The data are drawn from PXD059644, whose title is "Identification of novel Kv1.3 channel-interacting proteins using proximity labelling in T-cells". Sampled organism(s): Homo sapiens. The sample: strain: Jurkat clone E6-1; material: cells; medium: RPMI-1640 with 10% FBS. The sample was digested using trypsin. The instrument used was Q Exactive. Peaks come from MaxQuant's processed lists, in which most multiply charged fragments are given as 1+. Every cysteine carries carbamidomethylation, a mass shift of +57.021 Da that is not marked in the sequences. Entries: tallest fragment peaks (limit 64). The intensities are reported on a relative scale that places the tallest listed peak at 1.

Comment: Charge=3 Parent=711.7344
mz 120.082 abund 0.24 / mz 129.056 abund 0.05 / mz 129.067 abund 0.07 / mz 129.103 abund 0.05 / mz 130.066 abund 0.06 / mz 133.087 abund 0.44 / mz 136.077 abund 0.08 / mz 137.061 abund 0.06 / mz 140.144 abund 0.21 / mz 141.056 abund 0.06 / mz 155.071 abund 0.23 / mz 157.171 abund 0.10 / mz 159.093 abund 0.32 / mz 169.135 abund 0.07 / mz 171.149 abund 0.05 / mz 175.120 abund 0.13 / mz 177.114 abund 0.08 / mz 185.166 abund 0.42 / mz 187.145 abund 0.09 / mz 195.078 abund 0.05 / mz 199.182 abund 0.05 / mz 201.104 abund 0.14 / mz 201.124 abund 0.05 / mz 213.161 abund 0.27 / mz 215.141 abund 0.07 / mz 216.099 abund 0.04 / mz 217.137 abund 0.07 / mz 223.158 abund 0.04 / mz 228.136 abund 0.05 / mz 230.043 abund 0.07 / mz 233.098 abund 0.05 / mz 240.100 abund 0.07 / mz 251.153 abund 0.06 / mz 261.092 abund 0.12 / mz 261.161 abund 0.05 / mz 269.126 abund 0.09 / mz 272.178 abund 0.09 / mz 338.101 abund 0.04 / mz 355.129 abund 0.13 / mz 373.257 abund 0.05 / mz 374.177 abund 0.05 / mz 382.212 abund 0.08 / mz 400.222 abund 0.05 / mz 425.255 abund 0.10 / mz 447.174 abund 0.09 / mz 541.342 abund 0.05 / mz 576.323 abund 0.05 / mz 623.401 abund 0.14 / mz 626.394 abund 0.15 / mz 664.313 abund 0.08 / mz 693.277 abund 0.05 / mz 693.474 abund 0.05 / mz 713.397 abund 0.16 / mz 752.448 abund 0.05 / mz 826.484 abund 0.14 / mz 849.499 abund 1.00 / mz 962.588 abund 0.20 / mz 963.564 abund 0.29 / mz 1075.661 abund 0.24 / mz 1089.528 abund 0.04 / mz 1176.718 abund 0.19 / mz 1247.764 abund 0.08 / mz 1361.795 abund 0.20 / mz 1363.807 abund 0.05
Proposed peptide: VLMEWINATLLPEHIVVR
Reliability: 0.99
Not ruled out: nothing close
Modifications: none | Monoisotopic mass: 2132.1816 Da | Matched intensity: 50% | Cleavages seen: 11 of 17 | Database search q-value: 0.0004 | Protein: Gamma-parvin (PARVG, Q9HBI0) | Position in protein: 49-66 | Neutral mass: 2132.181 Da
What each peak is: 175.120 y1, 373.257 y3, 623.401 y5, 752.448 y6, 849.499 y7, 425.255 y7^2, 962.588 y8, 1075.661 y9, 1176.718 y10, 1247.764 y11, 1361.795 y12, 213.161 b2, 185.166 a2, 187.145 internal TL-CO, 215.141 internal TL, 223.158 internal HI-CO, 228.136 internal IN, 233.098 internal ME-CO, 251.153 internal HI, 261.092 internal ME, 374.177 internal LME, 400.222 internal INAT, 447.174 internal MEW, 159.093 imm W